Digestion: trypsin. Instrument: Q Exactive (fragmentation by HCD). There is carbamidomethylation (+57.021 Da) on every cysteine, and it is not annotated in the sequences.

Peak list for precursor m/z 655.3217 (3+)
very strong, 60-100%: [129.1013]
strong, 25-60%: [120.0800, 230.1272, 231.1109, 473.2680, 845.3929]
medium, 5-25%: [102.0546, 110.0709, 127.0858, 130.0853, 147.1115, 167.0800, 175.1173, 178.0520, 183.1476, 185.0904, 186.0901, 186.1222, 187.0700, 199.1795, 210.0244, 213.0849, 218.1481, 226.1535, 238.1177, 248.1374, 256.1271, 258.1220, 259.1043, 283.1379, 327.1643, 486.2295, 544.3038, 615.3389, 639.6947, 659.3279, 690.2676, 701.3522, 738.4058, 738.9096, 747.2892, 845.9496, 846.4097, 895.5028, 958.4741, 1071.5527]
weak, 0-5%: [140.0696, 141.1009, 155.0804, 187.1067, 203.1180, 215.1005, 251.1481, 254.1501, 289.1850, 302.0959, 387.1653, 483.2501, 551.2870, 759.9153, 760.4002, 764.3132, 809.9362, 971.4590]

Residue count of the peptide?
Number of residues: 19.

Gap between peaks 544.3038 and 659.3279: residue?
The spacing of 115.0241 matches aspartate (D), whose residue mass is 115.0269.

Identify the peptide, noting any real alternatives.
QFETSDGKLLGEDAPSAAK, 0.99

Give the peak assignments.
102.05 (immonium E), 120.08 (immonium F), 129.10 (y_1-H2O), 130.09 (y_1-NH3), 147.11 (y_1), 218.15 (y_2), 238.12 (APS-H2O internal), 248.14 (a_2), 256.13 (APS internal), 258.12 (b_2-H2O), 259.10 (b_2-NH3), 289.19 (y_3), 302.10 (GED internal), 327.16 (APSA internal), 387.17 (b_3-H2O), 473.27 (y_5), 544.30 (y_6), 659.33 (y_7), 690.27 (b_6-H2O), 747.29 (b_7-H2O), 845.39 (y_9), 958.47 (y_10), 1071.55 (y_11)

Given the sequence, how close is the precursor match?
Since the calculated m/z is 655.3251, the error works out to -5.2 ppm.